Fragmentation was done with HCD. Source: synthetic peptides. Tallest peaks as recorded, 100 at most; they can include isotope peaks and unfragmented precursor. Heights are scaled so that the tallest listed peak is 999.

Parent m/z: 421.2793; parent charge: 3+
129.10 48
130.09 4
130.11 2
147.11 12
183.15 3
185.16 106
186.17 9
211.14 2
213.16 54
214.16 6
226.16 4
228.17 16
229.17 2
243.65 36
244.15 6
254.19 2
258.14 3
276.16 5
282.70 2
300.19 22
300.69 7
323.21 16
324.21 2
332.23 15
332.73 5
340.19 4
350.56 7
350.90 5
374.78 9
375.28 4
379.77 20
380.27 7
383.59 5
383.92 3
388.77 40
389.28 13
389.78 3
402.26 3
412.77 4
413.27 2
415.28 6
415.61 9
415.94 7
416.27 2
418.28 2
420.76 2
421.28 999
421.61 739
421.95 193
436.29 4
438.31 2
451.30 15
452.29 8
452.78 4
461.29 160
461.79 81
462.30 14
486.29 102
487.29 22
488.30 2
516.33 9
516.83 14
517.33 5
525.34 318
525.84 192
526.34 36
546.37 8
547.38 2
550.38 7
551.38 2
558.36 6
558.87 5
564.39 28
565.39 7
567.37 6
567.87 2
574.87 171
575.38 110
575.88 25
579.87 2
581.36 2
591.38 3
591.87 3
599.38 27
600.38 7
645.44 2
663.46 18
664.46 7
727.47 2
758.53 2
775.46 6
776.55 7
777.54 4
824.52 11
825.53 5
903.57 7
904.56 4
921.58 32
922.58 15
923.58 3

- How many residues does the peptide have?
  Residues: 11.

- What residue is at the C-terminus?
  That is lysine (K).

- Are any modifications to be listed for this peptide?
  No, none.

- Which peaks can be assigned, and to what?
  y_1 = 147.11, y_2 = 276.16, y_4 = 486.29, y_4^2+ = 243.65, y_5 = 599.38, y_5^2+ = 300.19, y_6 = 727.47, y_7 = 824.52, y_7^2+ = 412.77, y_8 = 921.58, y_8^2+ = 461.29, y_9^2+ = 525.34, y_9^3+ = 350.56, y_10^2+ = 574.87, y_10^3+ = 383.59, b_2 = 213.16, b_4 = 438.31, b_6 = 663.46, b_6^2+ = 332.23, b_7 = 776.55, b_7^2+ = 388.77, b_10^2+ = 558.36, y_1-18 = 129.10, y_1-17 = 130.09, y_2-18 = 258.14, y_5-18 = 581.36, y_8-18 = 903.57, y_8-17 = 904.56, y_8-18^2+ = 452.29, y_9-18^2+ = 516.33, y_9-17^2+ = 516.83, b_4-17^2+ = 211.14, b_6-18 = 645.44, b_7-18 = 758.53, b_7-18^2+ = 379.77, a_2 = 185.16, precursor-18^3+ = 415.28, precursor-17^3+ = 415.61, precursor^3+ = 421.28, internal KP = 226.16, internal VK = 228.17, internal KPP = 323.21, internal PLE = 340.19, internal PPKL = 436.29, internal KPPK = 451.30, y_1-18 iso1 = 130.11, a_2 iso1 = 186.17, b_2 iso1 = 214.16, internal VK iso1 = 229.17, y_4^2+ iso1 = 244.15, y_5^2+ iso1 = 300.69, internal KPP iso1 = 324.21, b_6^2+ iso1 = 332.73, y_9^3+ iso1 = 350.90, b_7-18^2+ iso1 = 380.27, y_10^3+ iso1 = 383.92, b_7^2+ iso1 = 389.28, y_7^2+ iso1 = 413.27, precursor-17^3+ iso1 = 415.94, precursor^3+ iso1 = 421.61, precursor^3+ iso2 = 421.95, y_8^2+ iso1 = 461.79, y_8^2+ iso2 = 462.30, y_4 iso1 = 487.29, y_4 iso2 = 488.30, y_9-17^2+ iso1 = 517.33, y_9^2+ iso1 = 525.84, y_9^2+ iso2 = 526.34, b_10^2+ iso1 = 558.87, y_10^2+ iso1 = 575.38, y_10^2+ iso2 = 575.88, y_5 iso1 = 600.38, b_6 iso1 = 664.46, y_7 iso1 = 825.53, y_8 iso1 = 922.58, y_8 iso2 = 923.58

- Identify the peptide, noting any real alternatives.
  1. IVKPPKLPLEK, 0.99